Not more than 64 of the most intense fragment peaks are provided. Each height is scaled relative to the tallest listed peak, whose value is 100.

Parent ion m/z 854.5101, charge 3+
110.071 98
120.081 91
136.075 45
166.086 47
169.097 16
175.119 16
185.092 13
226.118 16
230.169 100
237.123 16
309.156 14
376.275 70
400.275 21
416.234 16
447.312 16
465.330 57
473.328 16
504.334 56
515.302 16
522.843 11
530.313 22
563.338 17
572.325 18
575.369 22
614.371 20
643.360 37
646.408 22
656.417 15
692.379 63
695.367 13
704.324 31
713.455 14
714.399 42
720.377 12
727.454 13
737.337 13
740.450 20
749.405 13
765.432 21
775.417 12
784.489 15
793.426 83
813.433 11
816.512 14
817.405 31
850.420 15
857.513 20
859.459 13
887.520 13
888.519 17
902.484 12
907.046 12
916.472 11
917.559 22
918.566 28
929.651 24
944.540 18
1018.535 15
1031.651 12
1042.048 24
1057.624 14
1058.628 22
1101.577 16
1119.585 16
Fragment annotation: tag ion at 230.17, imm. F at 120.08, y1 at 376.28, y4 2+ at 465.33, y4 at 929.65, b4 at 614.37, b3 at 515.30, b2 at 416.23, b5 at 727.45, y5 2+ at 522.84
Best match: (+229.16)-ADVVISAFGSVLEDPK(+229.16)VK(+229.16), probability 0.90
Modified residues: a TMT 6/10/11-plex tag on the N-terminus, a TMT 6/10/11-plex tag on K16 and a TMT 6/10/11-plex tag on K18; Formula: C109[13C]12H200N23[15N]3O33; Bond coverage: 7 of 17; Source protein: Dihydropyrimidine dehydrogenase [NADP(+)] (Dpyd, Q8CHR6); Residues whose order the peaks leave open: A1-D2, S6-E13, P15-V17

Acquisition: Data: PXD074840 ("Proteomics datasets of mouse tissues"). Taxon: Mus musculus. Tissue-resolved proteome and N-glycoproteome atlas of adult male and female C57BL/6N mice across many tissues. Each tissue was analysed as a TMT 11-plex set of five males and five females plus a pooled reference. Recorded for this sample: strain: C57BL/6N; sex: male and female mixed in TMT set. Protease for the digest: trypsin. Fragmentation was carried out by HCD, with Orbitrap Exploris 240 as the instrument.